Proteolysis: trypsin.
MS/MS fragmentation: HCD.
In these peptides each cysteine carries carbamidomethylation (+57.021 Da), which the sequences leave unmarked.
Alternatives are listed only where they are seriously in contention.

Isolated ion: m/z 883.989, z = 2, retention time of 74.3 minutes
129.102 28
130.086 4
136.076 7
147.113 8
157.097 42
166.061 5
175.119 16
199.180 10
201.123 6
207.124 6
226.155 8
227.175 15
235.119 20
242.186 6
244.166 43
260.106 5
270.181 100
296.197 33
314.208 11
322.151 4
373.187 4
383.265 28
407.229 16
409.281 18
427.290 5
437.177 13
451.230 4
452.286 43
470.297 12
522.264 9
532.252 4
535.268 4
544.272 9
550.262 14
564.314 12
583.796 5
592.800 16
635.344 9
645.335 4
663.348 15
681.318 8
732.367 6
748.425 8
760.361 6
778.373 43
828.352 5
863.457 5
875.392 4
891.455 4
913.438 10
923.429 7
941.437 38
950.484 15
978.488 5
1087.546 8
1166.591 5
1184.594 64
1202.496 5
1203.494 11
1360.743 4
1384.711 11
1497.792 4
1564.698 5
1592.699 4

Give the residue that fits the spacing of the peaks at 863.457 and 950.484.
The separation is 87.027, consistent with serine (S) at residue mass 87.032.

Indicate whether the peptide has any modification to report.
Yes, the peptide is modified: carbamylation on the N-terminus.

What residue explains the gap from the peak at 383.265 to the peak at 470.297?
The two peaks differ by 87.032; this matches serine (S), residue mass 87.032.

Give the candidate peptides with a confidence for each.
(carb)-LLLSIPHSDLLDYPK - 99%

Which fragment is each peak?
a1 = 129.102 | y1-NH3 = 130.086 | imm. Y = 136.076 | y1 = 147.113 | b1 = 157.097 | internal-LL-CO = 199.180 | internal-LS = 201.123 | internal-PH-CO = 207.124 | y2-H2O = 226.155 | internal-LL = 227.175 | internal-PH = 235.119 | a2 = 242.186 | y2 = 244.166 | b2 = 270.181 | internal-LLS-H2O = 296.197 | internal-LLS = 314.208 | internal-PHS = 322.151 | b3 = 383.265 | y3 = 407.229 | internal-LLSI = 427.290 | internal-PHSD = 437.177 | b4-H2O = 452.286 | b4 = 470.297 | y9-H2O++ = 535.268 | y9++ = 544.272 | internal-PHSDL = 550.262 | y10-H2O++ = 583.796 | y10++ = 592.800 | y5 = 635.344 | internal-PHSDLL = 663.348 | y6 = 748.425 | y7 = 863.457 | y8 = 950.484 | y9 = 1087.546 | y10-H2O = 1166.591 | y10 = 1184.594 | b12 = 1360.743 | y12 = 1384.711 | y13 = 1497.792

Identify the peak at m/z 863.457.
It is y7 at m/z 863.457: the last 7 residues (DLLDYPK), charge 1+.

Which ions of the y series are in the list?
y1, y2, y3, y5, y6, y7, y8, y9, y10, y12 and y13.

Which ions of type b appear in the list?
b1, b2, b3, b4 and b12.